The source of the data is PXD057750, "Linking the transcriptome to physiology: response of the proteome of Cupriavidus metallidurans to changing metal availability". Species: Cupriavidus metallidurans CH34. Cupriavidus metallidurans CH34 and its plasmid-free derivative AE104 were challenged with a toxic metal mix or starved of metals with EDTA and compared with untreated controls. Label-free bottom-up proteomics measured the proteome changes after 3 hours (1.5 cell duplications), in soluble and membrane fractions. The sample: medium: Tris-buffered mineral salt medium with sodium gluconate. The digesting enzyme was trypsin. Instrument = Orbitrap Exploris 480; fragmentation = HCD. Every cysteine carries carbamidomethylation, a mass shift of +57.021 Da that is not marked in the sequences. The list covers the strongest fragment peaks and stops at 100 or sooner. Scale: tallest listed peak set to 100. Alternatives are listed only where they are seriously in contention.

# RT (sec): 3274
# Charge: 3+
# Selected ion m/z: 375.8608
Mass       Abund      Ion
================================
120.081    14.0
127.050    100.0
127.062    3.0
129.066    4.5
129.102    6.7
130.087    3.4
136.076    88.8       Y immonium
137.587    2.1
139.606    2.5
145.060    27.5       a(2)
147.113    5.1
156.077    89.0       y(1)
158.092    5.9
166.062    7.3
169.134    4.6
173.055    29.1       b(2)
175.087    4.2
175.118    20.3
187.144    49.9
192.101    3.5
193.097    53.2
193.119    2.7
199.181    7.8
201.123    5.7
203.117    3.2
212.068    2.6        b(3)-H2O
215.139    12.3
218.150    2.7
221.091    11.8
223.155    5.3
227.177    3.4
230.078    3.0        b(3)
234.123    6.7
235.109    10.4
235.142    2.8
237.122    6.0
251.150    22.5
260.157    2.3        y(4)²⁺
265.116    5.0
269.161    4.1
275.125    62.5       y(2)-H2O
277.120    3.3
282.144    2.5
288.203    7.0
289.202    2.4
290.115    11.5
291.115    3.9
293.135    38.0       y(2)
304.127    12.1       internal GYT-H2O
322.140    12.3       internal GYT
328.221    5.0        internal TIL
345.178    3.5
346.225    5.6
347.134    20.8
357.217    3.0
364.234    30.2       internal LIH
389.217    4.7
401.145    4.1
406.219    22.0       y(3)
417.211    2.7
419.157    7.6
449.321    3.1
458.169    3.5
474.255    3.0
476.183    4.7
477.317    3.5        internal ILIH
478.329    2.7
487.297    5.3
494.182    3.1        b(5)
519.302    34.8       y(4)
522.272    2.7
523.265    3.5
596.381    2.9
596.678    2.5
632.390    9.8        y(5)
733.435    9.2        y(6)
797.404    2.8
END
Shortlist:
1. GDGYTILIHH, firm
Mods: none
Error: -0.8 ppm
Share of listed intensity explained: 48%
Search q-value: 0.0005
Precursor neutral mass: 1124.561 Da
Termini: one end was not made by the enzyme